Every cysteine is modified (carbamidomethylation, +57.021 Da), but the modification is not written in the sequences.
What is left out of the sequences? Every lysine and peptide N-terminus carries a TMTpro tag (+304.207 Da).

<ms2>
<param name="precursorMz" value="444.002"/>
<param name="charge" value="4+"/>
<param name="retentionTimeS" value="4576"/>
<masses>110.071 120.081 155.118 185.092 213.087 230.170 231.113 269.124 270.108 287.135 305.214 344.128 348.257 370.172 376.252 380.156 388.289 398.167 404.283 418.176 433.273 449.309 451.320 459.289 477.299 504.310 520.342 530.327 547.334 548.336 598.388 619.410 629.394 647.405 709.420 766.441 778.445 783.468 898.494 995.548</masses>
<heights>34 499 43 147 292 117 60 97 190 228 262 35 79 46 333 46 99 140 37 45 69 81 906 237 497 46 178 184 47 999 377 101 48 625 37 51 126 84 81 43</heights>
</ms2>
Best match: ATAVMPDGQFK, 0.99
Modified residues: only the fixed ones
Calculated monoisotopic mass: 1771.9788 Da
Matched intensity: 87%
Bonds covered: 9 of 10
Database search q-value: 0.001
Organism: Mus musculus
Observed mass: 1771.979 Da
Order not shown by the fragments: G8-Q9
Marked peaks: {"imm. F": 120.081, "internal-PD-CO": 185.092, "internal-PD": 213.087, "internal-PDG": 270.108, "intact tag": 305.214, "internal-MPD": 344.128, "a1": 348.257, "b1": 376.252, "internal-PDGQ": 398.167, "a2": 449.309, "y1": 451.320, "b2-H2O": 459.289, "b2": 477.299, "a3": 520.342, "b3-H2O": 530.327, "b3": 548.336, "y2": 598.388, "a4": 619.410, "b4-H2O": 629.394, "b4": 647.405, "y3-NH3": 709.420, "y4-NH3": 766.441, "b5": 778.445, "y4": 783.468, "y5": 898.494, "y6": 995.548}

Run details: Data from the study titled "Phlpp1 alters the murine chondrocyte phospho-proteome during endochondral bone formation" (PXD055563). Sample from Mus musculus. Experimental condition: material: chondrocytes; extract: total protein (unenriched); fraction: 08. The digestion used trypsin. Acquisition instrument: Orbitrap Fusion Lumos.